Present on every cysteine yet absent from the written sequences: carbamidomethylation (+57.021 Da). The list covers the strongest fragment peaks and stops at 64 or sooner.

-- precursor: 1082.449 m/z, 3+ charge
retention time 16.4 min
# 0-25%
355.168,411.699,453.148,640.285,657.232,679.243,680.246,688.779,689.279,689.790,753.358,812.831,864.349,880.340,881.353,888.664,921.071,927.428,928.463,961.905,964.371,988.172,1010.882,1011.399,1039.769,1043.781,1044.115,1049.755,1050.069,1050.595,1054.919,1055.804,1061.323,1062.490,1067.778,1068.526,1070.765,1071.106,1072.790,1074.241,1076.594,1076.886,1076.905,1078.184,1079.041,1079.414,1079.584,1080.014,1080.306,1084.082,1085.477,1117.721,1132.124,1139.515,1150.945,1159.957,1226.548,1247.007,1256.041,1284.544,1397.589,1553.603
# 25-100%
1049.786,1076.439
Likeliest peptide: ERS(ph)PEGPREEEAAGGEEESPDSSPHGEASR
Reliability: 90%
Molecular formula: C125H194N41O59P; Monoisotopic mass: 3244.3178 Da; Cleavages seen: 9 of 29; Organism: Homo sapiens; Measured neutral mass: 3244.325 Da; Stretches of unproven order: E1-S3, P4-E5, G6-E11, G14-E16, P20-D21, P24-R30
Ions assigned: b_3-H3PO4 at 355.168 | y_8-H2O 2+ at 411.699 | b_3 at 453.148 | b_5 at 679.243 | b_11 2+ at 688.779 | b_11 2+ isotope at 689.279 | y_7 at 753.358 | y_17 2+ at 864.349 | b_16 2+ at 881.353 | y_9 at 927.428 | precursor-H3PO4 3+ at 1049.786 | precursor-H2O 3+ at 1076.439 | y_11 at 1139.515 | b_21-H2O 2+ at 1150.945 | b_21 2+ at 1159.957 | y_12 at 1226.548 | b_23 2+ at 1247.007

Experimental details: Organism of origin: Homo sapiens. Enzymatic digestion was performed using trypsin. MS used: autoflex.